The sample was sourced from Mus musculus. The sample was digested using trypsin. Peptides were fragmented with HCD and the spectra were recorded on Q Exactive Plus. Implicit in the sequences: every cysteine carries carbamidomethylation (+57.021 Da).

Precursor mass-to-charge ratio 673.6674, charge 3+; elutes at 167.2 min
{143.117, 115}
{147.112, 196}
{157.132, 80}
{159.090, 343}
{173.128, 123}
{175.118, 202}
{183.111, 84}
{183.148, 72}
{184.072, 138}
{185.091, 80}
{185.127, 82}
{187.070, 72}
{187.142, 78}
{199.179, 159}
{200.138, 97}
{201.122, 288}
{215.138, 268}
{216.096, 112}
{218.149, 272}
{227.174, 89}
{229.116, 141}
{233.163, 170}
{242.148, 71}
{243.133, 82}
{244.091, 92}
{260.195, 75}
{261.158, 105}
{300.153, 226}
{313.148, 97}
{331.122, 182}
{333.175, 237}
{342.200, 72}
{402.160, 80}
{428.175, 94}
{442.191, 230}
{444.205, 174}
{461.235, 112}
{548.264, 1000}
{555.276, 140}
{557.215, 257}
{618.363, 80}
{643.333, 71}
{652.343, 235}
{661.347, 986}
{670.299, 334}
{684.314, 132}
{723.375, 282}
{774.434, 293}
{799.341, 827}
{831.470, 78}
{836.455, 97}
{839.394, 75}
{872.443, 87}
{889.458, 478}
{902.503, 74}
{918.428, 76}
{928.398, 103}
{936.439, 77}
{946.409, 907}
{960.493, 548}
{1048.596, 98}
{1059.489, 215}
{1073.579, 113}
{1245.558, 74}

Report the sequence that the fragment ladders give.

Precursor neutral mass is 2017.980 Da (m/z 673.6674, charge state 3+).

Series: y; read from: C-terminus; start: water plus a proton (19.018):
y1 147.112: +128.094 = K
y2 218.149: +71.037 = A
y3 333.175: +115.026 = D
y4 461.235: +128.060 = Q
y5 548.264: +87.029 = S
y6 661.347: +113.083 = L/I
y7 774.434: +113.087 = L/I
y8 889.458: +115.024 = D
y9 960.493: +71.035 = A
y10 1073.579: +113.086 = L/I
The last y ion falls 945.41 short of MH+, which corresponds to an unassigned stretch

b ladder (N-terminus first), start = proton (1.007):
b ion 428.175: +427.168 = an unassigned stretch
b ion 557.215: +129.040 = E
b ion 670.299: +113.084 = L/I
b ion 799.341: +129.042 = E
b ion 946.409: +147.068 = F
b ion 1059.489: +113.080 = L/I
b ion 1245.558: +186.069 = a gap (could be W, or A + D, or E + G, in either order)

Together the steps give <gap 427.168>ELEFLADLLSQDAK, with each open stretch written as its mass. Any L could be I.

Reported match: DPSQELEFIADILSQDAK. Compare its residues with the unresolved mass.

DPSQ weighs 427.170, for the gap of 427.168.
Calculated mass 2017.984 Da; observed 2017.980 Da.

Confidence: 0.99
Explained peaks: y1 147.112 | internal IA-CO 157.132 | a2 185.091 | internal IA 185.127 | internal AD 187.070 | internal IL-CO 199.179 | y2-H2O 200.138 | y2-NH3 201.122 | internal EL-CO 215.138 | internal SQ 216.096 | y2 218.149 | internal IL 227.174 | internal DI 229.116 | internal FI-CO 233.163 | internal EL 243.133 | internal QD 244.091 | internal FI 261.158 | internal IAD 300.153 | internal PSQ 313.148 | internal SQD 331.122 | y3 333.175 | internal DIL 342.200 | internal SQDA 402.160 | b4 428.175 | internal PSQE 442.191 | y4-NH3 444.205 | y4 461.235 | y5 548.264 | internal PSQEL 555.276 | b5 557.215 | y6-H2O 643.333 | y6 661.347 | b6 670.299 | internal PSQELE 684.314 | y13-NH3^2+ 723.375 | y7 774.434 | b7 799.341 | y8 889.458 | b8-H2O 928.398 | b8 946.409 | y9 960.493 | b9 1059.489 | y10 1073.579 | b11 1245.558